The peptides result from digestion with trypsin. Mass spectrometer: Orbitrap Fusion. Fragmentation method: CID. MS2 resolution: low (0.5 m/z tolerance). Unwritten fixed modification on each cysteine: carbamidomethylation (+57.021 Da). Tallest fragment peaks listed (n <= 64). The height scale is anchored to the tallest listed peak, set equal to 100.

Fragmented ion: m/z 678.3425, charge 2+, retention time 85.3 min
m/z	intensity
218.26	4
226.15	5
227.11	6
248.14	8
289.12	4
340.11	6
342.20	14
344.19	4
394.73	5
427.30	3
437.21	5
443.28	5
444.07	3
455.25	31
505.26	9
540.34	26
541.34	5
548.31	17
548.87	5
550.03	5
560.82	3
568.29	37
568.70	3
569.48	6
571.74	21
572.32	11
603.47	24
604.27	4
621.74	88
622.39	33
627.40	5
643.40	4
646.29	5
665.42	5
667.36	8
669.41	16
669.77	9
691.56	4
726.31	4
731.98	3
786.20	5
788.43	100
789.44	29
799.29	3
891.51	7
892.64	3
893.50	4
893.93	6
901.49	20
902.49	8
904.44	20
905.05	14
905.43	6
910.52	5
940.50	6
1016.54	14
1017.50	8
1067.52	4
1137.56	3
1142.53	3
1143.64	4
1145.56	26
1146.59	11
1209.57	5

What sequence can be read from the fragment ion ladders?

The precursor sits at m/z 678.3425 with charge 2+, so the neutral mass is 1354.670 Da.

y series read C-terminus first; origin at water plus a proton (19.018):
y2 218.26: +199.24 = a gap that may be A + K/Q (this step gives no order)
y3 289.12: +70.86 = A
y5 505.26: +216.14 = a gap that may be D + T, or E + S (this step gives no order)
y7 788.43: +283.17 = a gap that may be P + W (this step gives no order)
y8 901.49: +113.06 = L/I
y9 1016.54: +115.05 = D
y10 1145.56: +129.02 = E
The last y ion falls 210.12 short of MH+, which corresponds to a gap that may be L/I + P (this step gives no order)

b fragments, read from the N-terminus, starting with one proton (1.007):
b ion 340.11: +339.10 = a gap that this step does not resolve
b ion 455.25: +115.14 = D
b ion 568.29: +113.04 = L/I
b ion 665.42: +97.13 = P
b ion 1067.52: +402.10 = a gap that this step does not resolve
b ion 1209.57: +142.05 = maybe A + A
Whole peptide (MH+, less water) minus the last b ion: 128.10 = K/Q

The complement of y 505.26 lies 186.00 from b 665.42: W
The complement of y 218.26 lies 71.14 from b 1209.57: A

These steps get as far as [gap 210.12]EDLPW[gap 216.14]AA(K/Q), leaving the gaps open. Each L may be isoleucine.

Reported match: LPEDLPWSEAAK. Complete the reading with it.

LP weighs 210.137, for the gap of 210.12.
SE weighs 216.075, for the gap of 216.14.
Its calculated mass is 1354.677 Da, and the precursor gives 1354.670.

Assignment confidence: very high
Fragment assignments: y2 at 218.26; y3 at 289.12; b3 at 340.11; y7^2 at 394.73; a4 at 427.30; b4-H2O at 437.21; b4 at 455.25; y5 at 505.26; a5 at 540.34; b5 at 568.29; y11^2 at 621.74; b6 at 665.42; precursor-H2O^2 at 669.41; y7 at 788.43; y7 iso1 at 789.44; y8 at 901.49; y8 iso1 at 902.49; a8 at 910.52; y9 at 1016.54; y9 iso1 at 1017.50; b9 at 1067.52; y10 at 1145.56; y10 iso1 at 1146.59; b11 at 1209.57